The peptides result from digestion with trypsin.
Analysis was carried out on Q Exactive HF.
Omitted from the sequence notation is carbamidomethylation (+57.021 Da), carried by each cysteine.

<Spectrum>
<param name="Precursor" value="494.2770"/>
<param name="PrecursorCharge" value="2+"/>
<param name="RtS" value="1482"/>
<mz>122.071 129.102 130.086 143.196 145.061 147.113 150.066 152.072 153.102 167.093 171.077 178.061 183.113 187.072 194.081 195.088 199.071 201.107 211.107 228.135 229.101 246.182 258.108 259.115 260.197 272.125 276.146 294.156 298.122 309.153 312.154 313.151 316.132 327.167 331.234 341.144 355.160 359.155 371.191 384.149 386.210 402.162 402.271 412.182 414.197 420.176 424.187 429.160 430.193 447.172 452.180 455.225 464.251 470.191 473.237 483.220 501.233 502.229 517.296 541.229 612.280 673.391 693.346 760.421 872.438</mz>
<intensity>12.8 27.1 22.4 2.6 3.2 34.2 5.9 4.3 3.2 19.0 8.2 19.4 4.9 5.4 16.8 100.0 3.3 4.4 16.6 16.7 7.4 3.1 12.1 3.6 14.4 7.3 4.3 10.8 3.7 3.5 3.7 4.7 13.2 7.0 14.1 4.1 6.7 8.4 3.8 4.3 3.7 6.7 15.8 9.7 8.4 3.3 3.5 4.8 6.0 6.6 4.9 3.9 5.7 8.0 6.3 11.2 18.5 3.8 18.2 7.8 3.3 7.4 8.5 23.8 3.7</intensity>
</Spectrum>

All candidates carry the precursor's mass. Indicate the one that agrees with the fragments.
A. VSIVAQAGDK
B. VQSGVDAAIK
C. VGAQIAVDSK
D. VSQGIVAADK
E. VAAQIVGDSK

Answer B: VQSGVDAAIK.

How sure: high
Ion assignments: 147.113 = y1, 260.197 = y2, 331.234 = y3, 402.271 = y4, 517.296 = y5, 673.391 = y7, 760.421 = y8, 228.135 = b2, 129.102 = y1-H2O, 130.086 = y1-NH3, 211.107 = b2-NH3, 355.160 = b4-NH3, 258.108 = internal DAA, 272.125 = internal GVD, 359.155 = internal SGVD, 371.191 = internal DAAI